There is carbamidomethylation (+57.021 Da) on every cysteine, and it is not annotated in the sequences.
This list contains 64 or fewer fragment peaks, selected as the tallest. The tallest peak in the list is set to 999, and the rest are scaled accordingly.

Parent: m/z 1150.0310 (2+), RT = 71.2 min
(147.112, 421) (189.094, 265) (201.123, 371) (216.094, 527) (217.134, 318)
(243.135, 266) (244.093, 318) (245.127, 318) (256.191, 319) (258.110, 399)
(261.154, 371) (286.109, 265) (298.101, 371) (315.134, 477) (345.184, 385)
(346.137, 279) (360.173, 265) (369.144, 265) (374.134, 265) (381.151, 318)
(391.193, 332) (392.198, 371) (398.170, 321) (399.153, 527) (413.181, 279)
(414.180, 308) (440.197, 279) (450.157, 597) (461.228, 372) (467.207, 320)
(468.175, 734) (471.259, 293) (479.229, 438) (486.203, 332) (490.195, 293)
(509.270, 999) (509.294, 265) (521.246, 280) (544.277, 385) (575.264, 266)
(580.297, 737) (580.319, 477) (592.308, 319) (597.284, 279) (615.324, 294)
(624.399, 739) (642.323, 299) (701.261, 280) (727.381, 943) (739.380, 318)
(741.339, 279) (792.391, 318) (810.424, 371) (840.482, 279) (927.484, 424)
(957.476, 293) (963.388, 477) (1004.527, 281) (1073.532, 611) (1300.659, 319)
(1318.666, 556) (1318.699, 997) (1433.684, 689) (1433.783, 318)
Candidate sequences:
1) QDATSSEFDPFFSLFAFTNK - 99%
Precursor mass error: -0.3 ppm | Bond coverage: 10 of 19 | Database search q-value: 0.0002 | Protein match: Elongator complex protein 2 (Elp2, Q91WG4)
Peak labels:
(147.112, 421)[y1] (189.094, 265)[n/a] (201.123, 371)[n/a] (216.094, 527)[a2] (217.134, 318)[n/a]
(243.135, 266)[n/a] (244.093, 318)[b2] (245.127, 318)[n/a] (256.191, 319)[n/a] (258.110, 399)[n/a]
(261.154, 371)[y2] (286.109, 265)[n/a] (298.101, 371)[b3-NH3] (315.134, 477)[b3] (345.184, 385)[n/a]
(346.137, 279)[n/a] (360.173, 265)[n/a] (369.144, 265)[n/a] (374.134, 265)[n/a] (381.151, 318)[n/a]
(391.193, 332)[n/a] (392.198, 371)[int. PFF] (398.170, 321)[b4-H2O] (399.153, 527)[b4-NH3] (413.181, 279)[n/a]
(414.180, 308)[n/a] (440.197, 279)[n/a] (450.157, 597)[n/a] (461.228, 372)[n/a] (467.207, 320)[n/a]
(468.175, 734)[n/a] (471.259, 293)[n/a] (479.229, 438)[int. PFFS] (486.203, 332)[n/a] (490.195, 293)[n/a]
(509.270, 999)[y4] (509.294, 265)[n/a] (521.246, 280)[n/a] (544.277, 385)[n/a] (575.264, 266)[n/a]
(580.297, 737)[n/a] (580.319, 477)[y5] (592.308, 319)[int. PFFSL] (597.284, 279)[n/a] (615.324, 294)[n/a]
(624.399, 739)[n/a] (642.323, 299)[n/a] (701.261, 280)[b7-H2O] (727.381, 943)[y6] (739.380, 318)[int. PFFSLF]
(741.339, 279)[n/a] (792.391, 318)[n/a] (810.424, 371)[n/a] (840.482, 279)[n/a] (927.484, 424)[y8]
(957.476, 293)[n/a] (963.388, 477)[n/a] (1004.527, 281)[n/a] (1073.532, 611)[n/a] (1300.659, 319)[y11-H2O]
(1318.666, 556)[n/a] (1318.699, 997)[y11] (1433.684, 689)[y12] (1433.783, 318)[n/a]

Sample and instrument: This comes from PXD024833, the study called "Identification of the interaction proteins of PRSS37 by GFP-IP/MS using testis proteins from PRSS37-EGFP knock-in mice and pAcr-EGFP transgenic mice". Source species: Mus musculus. The study seeks interaction partners of the testis serine protease PRSS37. GFP immunoprecipitations from testis lysates of PRSS37-EGFP knock-in heterozygous mice (three) were compared with those from pAcr-EGFP transgenic mice (three), which served as negative controls for nonspecific binding to anti-GFP beads. Experimental condition: material: testis; genotype: PRSS37-EGFP knock-in heterozygous; extract: anti-GFP immunoprecipitation. The proteins were cleaved with trypsin. The instrument was TripleTOF 5600.